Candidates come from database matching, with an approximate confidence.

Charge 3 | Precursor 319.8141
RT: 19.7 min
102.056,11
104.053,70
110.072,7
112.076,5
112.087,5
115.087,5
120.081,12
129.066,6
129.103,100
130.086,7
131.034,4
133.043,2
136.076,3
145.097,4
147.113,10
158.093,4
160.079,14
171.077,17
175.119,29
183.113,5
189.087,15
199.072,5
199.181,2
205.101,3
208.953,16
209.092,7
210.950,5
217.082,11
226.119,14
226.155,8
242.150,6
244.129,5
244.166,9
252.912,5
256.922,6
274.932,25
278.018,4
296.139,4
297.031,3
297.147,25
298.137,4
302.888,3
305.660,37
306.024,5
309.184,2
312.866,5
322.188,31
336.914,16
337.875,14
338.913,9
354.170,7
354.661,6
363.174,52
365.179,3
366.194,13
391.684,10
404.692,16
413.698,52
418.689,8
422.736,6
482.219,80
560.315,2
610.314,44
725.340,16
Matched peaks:
- y1, 175.119
- y2, 322.188
- y3, 482.219
- y4, 610.314
- y4^2, 305.660
- y5, 725.340
- y5^2, 363.174
- y6^2, 413.698
- y1-NH3, 158.093
- y4-NH3^2, 297.147
- y5-H2O^2, 354.170
- y5-NH3^2, 354.661
- y6-H2O^2, 404.692
- a2, 205.101
- internal TD-CO, 189.087
- internal TD-H2O, 199.072
- internal TD, 217.082
- internal DK, 244.129
- imm. M, 104.053
- imm. R-NH3, 112.087
- imm. F, 120.081
- imm. C(cam), 133.043
Likeliest peptide: MTDKC[+57.0215]FR, almost certain
Elemental formula: C39H64N12O12S2; Monoisotopic mass: 956.4208 Da; Mass error: -0.4 ppm; Matched intensity: 56%; Protein's organism: Homo sapiens

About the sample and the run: Species of origin: Homo sapiens. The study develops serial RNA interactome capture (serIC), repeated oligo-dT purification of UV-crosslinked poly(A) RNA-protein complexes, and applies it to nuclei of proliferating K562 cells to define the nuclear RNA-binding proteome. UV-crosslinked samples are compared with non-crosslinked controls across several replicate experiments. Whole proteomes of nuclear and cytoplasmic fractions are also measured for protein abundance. Proteins were digested with trypsin. Ions fragmented via HCD.